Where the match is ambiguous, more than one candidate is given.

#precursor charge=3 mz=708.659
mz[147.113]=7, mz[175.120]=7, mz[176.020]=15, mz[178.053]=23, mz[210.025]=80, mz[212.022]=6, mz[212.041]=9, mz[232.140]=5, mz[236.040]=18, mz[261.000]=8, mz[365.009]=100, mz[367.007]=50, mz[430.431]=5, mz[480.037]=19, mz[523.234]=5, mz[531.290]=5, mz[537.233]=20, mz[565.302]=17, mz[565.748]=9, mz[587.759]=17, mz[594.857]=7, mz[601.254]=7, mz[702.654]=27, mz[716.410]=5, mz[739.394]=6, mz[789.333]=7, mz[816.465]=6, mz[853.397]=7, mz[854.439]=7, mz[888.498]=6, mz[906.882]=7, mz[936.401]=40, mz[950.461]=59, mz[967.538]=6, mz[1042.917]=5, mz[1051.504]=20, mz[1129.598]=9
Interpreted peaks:
- y1, 147.113
- b9++, 537.233
- b10++, 587.759
- b5, 601.254
- p-H2O+++, 702.654
- b7, 789.333
- y8, 853.397
- b17-H2O++, 906.882
- b8, 936.401
- y9, 950.461
- y10, 1051.504
Candidate sequences:
  DRVDDSTFHTPDGTASQFK	strong, 90%
Calculated mass: 2122.9556 Da
Backbone bonds with an ion: 7 of 18
Species: Pseudomonas aeruginosa
Residues the ladder does not order: D1-D5, S6-T7, D12-F18

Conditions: Organism: Pseudomonas aeruginosa PAO1. Cells lysed by sonication; protein precipitated with ammonium acetate in methanol, reduced, alkylated and digested with trypsin; nanoLC-MS/MS on an EASY-nLC 1000 with a Q Exactive Plus, label-free shotgun proteomics. The sample: strain: PAO1; material: cell lysate; medium: iron-starvation medium. Protease: trypsin.